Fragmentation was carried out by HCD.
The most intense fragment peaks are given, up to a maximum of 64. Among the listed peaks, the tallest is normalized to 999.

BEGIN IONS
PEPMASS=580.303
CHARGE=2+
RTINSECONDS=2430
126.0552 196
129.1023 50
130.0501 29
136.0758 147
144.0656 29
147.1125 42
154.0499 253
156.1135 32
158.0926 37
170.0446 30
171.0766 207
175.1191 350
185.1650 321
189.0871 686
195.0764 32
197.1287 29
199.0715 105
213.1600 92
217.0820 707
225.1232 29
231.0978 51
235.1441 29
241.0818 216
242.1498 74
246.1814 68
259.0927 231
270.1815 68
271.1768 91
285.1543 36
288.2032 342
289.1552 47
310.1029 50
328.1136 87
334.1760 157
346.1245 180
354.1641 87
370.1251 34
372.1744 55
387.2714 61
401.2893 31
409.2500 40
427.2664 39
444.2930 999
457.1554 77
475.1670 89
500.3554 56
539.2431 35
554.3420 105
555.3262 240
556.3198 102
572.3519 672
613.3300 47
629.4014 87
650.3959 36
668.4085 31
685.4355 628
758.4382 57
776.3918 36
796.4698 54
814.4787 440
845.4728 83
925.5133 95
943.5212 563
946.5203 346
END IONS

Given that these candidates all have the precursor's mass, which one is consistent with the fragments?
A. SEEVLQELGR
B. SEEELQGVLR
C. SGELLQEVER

SEEELQGVLR, choice B.

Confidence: secure
Matched peaks: [(158.09, "y1-NH3"), (175.12, "y1"), (185.17, "int(VL-CO)"), (189.09, "a2"), (199.07, "b2-H2O"), (213.16, "int(VL)"), (217.08, "b2"), (231.10, "int(EE-CO)"), (241.08, "int(EE-H2O)"), (242.15, "int(LQ)"), (259.09, "int(EE)"), (270.18, "int(GVL)"), (271.18, "y2-NH3"), (285.15, "int(QGV)"), (288.20, "y2"), (328.11, "b3-H2O"), (346.12, "b3"), (354.16, "int(EEL-H2O)"), (372.17, "int(EEL)"), (387.27, "y3"), (427.27, "y4-NH3"), (444.29, "y4"), (457.16, "b4-H2O"), (475.17, "b4"), (555.33, "y5-NH3"), (572.35, "y5"), (668.41, "y6-NH3"), (685.44, "y6"), (796.47, "y7-H2O"), (814.48, "y7"), (925.51, "y8-H2O"), (943.52, "y8")]